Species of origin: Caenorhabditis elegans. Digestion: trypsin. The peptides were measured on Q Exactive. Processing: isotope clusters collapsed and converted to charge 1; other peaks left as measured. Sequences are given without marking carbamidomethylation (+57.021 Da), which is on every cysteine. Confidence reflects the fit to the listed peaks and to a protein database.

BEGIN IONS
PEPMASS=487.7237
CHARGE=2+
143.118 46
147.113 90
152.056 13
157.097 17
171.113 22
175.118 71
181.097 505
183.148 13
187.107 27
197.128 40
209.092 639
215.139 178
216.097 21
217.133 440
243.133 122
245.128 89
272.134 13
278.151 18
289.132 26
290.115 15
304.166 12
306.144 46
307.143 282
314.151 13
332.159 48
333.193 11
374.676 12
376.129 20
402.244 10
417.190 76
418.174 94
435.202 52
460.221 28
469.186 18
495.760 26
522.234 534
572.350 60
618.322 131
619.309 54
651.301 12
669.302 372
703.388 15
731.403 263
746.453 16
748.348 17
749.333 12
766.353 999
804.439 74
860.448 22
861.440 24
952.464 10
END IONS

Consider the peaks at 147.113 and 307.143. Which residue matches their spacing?
The difference is 160.030, which corresponds to cysteine (C) with carbamidomethylation, residue mass 160.031.

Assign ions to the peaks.
147.113 (y1+), 307.143 (y2+), 435.202 (y3+), 522.234 (y4+), 669.302 (y5+), 766.353 (y6+), 209.092 (b2+), 306.144 (b3+), 289.132 (y2-H2O+), 290.115 (y2-NH3+), 417.190 (y3-H2O+), 418.174 (y3-NH3+), 748.348 (y6-H2O+), 749.333 (y6-NH3+), 374.676 (y6-H2O++), 181.097 (a2+), 278.151 (a3+), 216.097 (int. SQ), 217.133 (int. PF-CO), 245.128 (int. PF), 314.151 (int. PFS-H2O), 332.159 (int. PFS), 376.129 (int. SQC), 460.221 (int. PFSQ)

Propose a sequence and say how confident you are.
(-17.03)-QPPFSQCK, 99%

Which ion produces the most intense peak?
The peak at m/z 766.353 comes from y6+, that is, the last 6 residues (PFSQCK), charge 1+.

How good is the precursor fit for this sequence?
The calculated m/z is 487.7237, so the error is +0.1 ppm.